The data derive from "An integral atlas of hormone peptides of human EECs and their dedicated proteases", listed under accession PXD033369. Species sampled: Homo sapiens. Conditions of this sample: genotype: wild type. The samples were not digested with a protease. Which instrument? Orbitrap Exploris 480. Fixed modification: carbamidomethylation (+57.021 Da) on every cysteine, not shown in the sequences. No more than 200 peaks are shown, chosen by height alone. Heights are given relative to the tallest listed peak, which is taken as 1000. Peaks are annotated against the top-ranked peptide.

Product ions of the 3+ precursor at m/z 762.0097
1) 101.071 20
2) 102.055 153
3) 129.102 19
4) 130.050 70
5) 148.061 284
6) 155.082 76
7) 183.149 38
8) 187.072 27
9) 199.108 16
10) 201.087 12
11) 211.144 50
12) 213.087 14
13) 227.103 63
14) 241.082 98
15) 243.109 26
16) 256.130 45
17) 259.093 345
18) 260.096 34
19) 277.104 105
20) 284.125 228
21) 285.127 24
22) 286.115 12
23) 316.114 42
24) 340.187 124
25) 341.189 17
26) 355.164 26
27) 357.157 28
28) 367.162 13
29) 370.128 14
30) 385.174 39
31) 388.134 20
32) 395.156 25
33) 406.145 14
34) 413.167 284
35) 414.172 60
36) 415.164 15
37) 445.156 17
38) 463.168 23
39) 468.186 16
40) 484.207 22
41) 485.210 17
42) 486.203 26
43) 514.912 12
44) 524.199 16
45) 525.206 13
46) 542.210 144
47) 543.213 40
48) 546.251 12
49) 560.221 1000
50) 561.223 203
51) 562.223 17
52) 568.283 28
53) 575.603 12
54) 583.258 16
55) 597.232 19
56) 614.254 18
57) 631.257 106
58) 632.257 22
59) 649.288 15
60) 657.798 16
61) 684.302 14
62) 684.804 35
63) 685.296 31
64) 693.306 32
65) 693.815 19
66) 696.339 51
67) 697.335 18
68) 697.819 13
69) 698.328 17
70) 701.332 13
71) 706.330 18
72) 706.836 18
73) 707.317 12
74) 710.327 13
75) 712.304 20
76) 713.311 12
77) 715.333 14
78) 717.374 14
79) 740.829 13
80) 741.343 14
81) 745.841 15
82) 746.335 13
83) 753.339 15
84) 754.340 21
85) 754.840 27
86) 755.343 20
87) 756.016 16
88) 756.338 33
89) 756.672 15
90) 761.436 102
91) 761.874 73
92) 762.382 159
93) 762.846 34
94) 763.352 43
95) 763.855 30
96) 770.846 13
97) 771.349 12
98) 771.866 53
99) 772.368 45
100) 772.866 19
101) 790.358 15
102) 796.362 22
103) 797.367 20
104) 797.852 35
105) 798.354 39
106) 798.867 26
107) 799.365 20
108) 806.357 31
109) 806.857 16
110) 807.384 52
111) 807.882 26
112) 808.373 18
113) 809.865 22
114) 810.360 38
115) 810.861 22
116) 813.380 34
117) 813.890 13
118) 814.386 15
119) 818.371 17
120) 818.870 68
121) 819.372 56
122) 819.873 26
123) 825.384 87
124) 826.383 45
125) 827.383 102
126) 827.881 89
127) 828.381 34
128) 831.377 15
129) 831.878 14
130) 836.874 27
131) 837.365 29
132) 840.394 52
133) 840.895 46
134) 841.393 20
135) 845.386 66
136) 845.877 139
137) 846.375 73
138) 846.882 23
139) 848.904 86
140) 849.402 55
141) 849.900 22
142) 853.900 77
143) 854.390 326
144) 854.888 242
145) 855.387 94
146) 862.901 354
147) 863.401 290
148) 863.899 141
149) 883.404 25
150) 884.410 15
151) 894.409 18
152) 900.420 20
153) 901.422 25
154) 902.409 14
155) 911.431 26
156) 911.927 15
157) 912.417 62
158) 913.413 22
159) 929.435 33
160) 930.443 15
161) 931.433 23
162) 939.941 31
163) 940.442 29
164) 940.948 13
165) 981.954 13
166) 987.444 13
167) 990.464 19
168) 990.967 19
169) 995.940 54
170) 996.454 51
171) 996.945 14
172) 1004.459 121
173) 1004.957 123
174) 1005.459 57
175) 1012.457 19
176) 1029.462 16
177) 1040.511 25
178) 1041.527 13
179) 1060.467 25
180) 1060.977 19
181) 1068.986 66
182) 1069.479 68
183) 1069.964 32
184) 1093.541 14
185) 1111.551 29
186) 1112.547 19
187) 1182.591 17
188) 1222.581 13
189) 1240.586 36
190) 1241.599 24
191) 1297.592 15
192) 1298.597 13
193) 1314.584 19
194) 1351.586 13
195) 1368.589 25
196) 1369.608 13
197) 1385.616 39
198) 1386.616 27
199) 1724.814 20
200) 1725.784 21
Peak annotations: [(101.07, "immonium Q"), (102.06, "immonium E"), (130.05, "y1-H2O"), (148.06, "y1"), (155.08, "PG internal"), (183.15, "a2"), (187.07, "EG internal"), (199.11, "PE-CO internal"), (201.09, "AE internal"), (211.14, "b2"), (227.10, "PE internal"), (243.11, "NQ internal"), (259.09, "y2-H2O"), (260.10, "y2-H2O 13C"), (277.10, "y2"), (284.13, "PGE internal"), (285.13, "PGE internal 13C"), (286.12, "GNN internal"), (316.11, "GEE internal"), (340.19, "b3"), (341.19, "b3 13C"), (355.16, "APGE internal"), (357.16, "PMQ internal"), (388.13, "y3-H2O"), (406.15, "y3"), (413.17, "PGEE internal"), (414.17, "GNNQ internal"), (445.16, "y4-H2O"), (463.17, "y4"), (486.20, "EPMQ internal"), (542.21, "y5-H2O"), (543.21, "y5-H2O 13C"), (560.22, "y5"), (561.22, "y5 13C"), (562.22, "y5 13C2"), (568.28, "b5"), (583.26, "PEPMQ internal"), (631.26, "y6"), (632.26, "y6 13C"), (696.34, "b6"), (697.82, "b13-NH3++"), (701.33, "PMQESK internal"), (706.33, "b13++"), (706.84, "b13++ 13C"), (712.30, "PEPMQE internal"), (713.31, "PEPMQE internal 13C"), (754.84, "b14-NH3++"), (755.34, "b14-NH3++ 13C"), (756.34, "p-NH3+++"), (756.67, "p-NH3+++ 13C"), (818.37, "b15-H2O++"), (818.87, "b15-NH3++"), (819.37, "b15-NH3++ 13C"), (819.87, "b15-NH3++ 13C2"), (825.38, "b7"), (826.38, "b7 13C"), (827.38, "b15++"), (827.88, "b15++ 13C"), (828.38, "b15++ 13C2"), (853.90, "b16-H2O++"), (854.39, "b16-NH3++"), (854.89, "b16-NH3++ 13C"), (855.39, "b16-NH3++ 13C2"), (862.90, "b16++"), (863.40, "b16++ 13C"), (863.90, "b16++ 13C2"), (894.41, "b8-H2O"), (911.43, "b17++"), (911.93, "b17++ 13C"), (912.42, "b8"), (913.41, "b8 13C"), (931.43, "b18-NH3++"), (939.94, "b18++"), (940.44, "b18++ 13C"), (940.95, "b18++ 13C2"), (995.94, "b19-NH3++"), (1004.46, "b19++"), (1004.96, "b19++ 13C"), (1005.46, "b19++ 13C2"), (1040.51, "b9"), (1060.47, "b20-NH3++"), (1060.98, "b20-NH3++ 13C"), (1068.99, "b20++"), (1069.48, "b20++ 13C"), (1093.54, "b10-H2O"), (1111.55, "b10"), (1112.55, "b10 13C"), (1222.58, "b11-H2O"), (1240.59, "b11"), (1241.60, "b11 13C")]
Possible peptides:
1. LPEPMQESKAEGNNQAPGEEE	near certain
Modified residues: none
Theoretical neutral mass: 2282.9961 Da
Intensity explained: 70%
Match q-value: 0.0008
Organism: Homo sapiens
Order not shown by the fragments: L1-P2, P4-M5, G12-N13, N14-Q15